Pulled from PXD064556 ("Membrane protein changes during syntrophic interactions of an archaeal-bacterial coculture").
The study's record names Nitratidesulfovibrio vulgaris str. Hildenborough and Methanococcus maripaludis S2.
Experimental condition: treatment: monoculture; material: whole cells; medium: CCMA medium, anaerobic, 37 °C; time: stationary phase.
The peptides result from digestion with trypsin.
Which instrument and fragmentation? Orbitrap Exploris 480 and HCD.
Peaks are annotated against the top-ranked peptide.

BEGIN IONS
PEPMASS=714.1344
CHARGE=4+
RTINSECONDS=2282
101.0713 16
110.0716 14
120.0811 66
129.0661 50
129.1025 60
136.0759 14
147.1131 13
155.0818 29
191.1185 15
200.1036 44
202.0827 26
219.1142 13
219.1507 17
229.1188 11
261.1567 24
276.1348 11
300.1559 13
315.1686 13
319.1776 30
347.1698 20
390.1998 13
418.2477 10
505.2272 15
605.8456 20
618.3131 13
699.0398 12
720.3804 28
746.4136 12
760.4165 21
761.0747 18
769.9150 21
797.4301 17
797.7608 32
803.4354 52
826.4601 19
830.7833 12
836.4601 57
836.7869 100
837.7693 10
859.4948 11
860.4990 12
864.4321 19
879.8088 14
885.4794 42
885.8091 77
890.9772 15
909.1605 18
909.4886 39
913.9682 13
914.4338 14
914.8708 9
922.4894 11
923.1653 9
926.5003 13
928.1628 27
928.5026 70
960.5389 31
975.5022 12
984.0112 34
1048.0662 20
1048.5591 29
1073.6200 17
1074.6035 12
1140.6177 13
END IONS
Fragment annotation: [(147.1131, "y1 +K"), (261.1567, "y2 +N"), (390.1998, "y3 +E"), (505.2272, "y4 +D"), (618.3131, "y5 +I"), (746.4136, "y6 +K"), (859.4948, "y7 +L"), (960.5389, "y8 +T"), (1073.6200, "y9 +I"), (605.8456, "y10²⁺ +H"), (720.3804, "y12²⁺ +ND"), (769.9150, "y13²⁺ +V"), (826.4601, "y14²⁺ +L"), (890.9772, "y15²⁺ +E"), (926.5003, "y16²⁺ +A"), (984.0112, "y17²⁺ +D"), (1048.0662, "y18²⁺ +K"), (699.0398, "y18³⁺"), (760.4165, "y20³⁺ +AL"), (803.4354, "y21³⁺ +E"), (836.4601, "y22³⁺ +V"), (885.4794, "y23³⁺ +F"), (909.1605, "y24³⁺ +A"), (928.1628, "y25³⁺ +G"), (129.0661, "b2 +AG"), (200.1036, "b3 +A"), (347.1698, "b4 +F"), (129.1025, "y1-H2O"), (975.5022, "y17-NH3²⁺"), (101.0713, "a2"), (319.1776, "a4"), (191.1185, "int AF-CO"), (219.1142, "int AF"), (229.1188, "int VE"), (276.1348, "int GAF"), (300.1559, "int VEA"), (315.1686, "int KDA"), (110.0716, "H immonium"), (120.0811, "F immonium"), (860.4990, "y7+i"), (885.8091, "y23³⁺+i"), (909.4886, "y24³⁺+i"), (928.5026, "y25³⁺+i"), (1048.5591, "y18²⁺+i")]
Rank 1: AGAFVEALKDAELVNDHITLKIDENK 99%
Modified residues: none
Elemental formula: C126H205N33O42
Calculated mass: 2852.4920 Da
Matched intensity: 74%
Backbone bonds with an ion: 23 of 25
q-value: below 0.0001
Protein: DNA polymerase sliding clamp (pcn, Q6LWJ8)
Location: 136-161